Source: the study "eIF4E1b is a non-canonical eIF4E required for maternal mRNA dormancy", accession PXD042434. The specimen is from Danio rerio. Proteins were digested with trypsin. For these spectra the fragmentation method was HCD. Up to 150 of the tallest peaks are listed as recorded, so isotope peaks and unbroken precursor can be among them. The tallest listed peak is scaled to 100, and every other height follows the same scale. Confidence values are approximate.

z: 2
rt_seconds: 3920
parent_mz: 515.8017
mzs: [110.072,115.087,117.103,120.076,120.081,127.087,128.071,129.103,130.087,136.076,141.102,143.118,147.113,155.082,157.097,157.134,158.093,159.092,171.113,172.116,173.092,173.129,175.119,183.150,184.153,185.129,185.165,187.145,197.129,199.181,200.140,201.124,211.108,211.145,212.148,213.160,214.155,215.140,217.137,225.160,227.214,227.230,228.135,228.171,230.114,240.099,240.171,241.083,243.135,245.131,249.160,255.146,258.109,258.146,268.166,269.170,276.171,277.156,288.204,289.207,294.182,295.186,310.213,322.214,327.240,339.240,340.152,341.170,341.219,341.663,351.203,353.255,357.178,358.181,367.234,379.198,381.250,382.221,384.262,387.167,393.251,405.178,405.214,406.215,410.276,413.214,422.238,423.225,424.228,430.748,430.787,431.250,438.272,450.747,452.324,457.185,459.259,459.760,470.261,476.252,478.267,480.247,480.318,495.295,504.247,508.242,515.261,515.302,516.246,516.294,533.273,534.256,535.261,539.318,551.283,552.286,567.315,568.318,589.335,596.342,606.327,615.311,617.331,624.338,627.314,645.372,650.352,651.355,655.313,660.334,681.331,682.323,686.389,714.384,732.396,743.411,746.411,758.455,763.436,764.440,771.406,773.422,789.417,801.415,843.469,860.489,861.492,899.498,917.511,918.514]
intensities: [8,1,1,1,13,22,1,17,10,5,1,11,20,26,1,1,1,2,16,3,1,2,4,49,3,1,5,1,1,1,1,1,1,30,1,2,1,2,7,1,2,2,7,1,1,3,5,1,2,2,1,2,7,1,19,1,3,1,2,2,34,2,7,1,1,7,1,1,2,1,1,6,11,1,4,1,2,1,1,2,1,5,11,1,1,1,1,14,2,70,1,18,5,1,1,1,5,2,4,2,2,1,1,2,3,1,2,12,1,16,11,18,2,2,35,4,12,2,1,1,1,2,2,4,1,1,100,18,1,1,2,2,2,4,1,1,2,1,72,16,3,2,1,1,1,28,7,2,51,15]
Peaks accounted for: y1 +K at 147.113, y2 +F at 294.182, y3 +E at 423.225, y4 +Q at 551.283, y5 +V at 650.352, y6 +L at 763.436, y6++ at 382.221, y7 +P at 860.489, y7++ at 430.748, y8 +G at 917.511, y8++ at 459.259, b2 +LG at 171.113, b3 +P at 268.166, b4 +L at 381.250, b5 +V at 480.318, y1-H2O at 129.103, y1-NH3 at 130.087, y2-H2O at 276.171, y2-NH3 at 277.156, y3-H2O at 405.214, y4-H2O at 533.273, y4-NH3 at 534.256, y6-NH3 at 746.411, y7-NH3 at 843.469, y7-NH3++ at 422.238, y8-H2O at 899.498, y8-NH3++ at 450.747, a2 at 143.118, a3 at 240.171, a4 at 353.255, a5 at 452.324, internal GP-CO at 127.087, internal GP at 155.082, internal PL-CO at 183.150, internal LV-CO at 185.165, internal VQ-CO at 200.140, internal PL at 211.145, internal LV at 213.160, internal VQ at 228.135, internal QE-CO at 230.114, internal QE-H2O at 240.099, internal QE at 258.109, internal PLV at 310.213, internal LVQ at 341.219, internal VQE at 357.178, internal GPLV at 367.234, internal QEF-H2O at 387.167, internal QEF at 405.178, internal PLVQ at 438.272, internal LVQE at 470.261, internal VQEF at 504.247, internal PLVQE at 567.315, internal PLVQEF at 714.384, Imm-F at 120.081, b2 isotope at 172.116, internal PL-CO isotope at 184.153, internal PL isotope at 212.148, b3 isotope at 269.170, y2 isotope at 295.186, internal VQE isotope at 358.181, y3-H2O isotope at 406.215, y3 isotope at 424.228, y7++ isotope at 431.250, y8++ isotope at 459.760, y4-NH3 isotope at 535.261, y4 isotope at 552.286, internal PLVQE isotope at 568.318, y5 isotope at 651.355, y6 isotope at 764.440, y7 isotope at 861.492, y8 isotope at 918.514
Leading candidate: LGPLVQEFK - 99%
Mods: none; Molecular formula: C49H79N11O13; Monoisotopic mass: 1029.5859 Da; Precursor mass error: +2.9 ppm; Cleavages seen: 8 of 8; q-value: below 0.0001; Protein: X-ray repair cross-complementing protein 6 isoform X1 (xrcc6, A0AC58GUY6); Organism: Danio rerio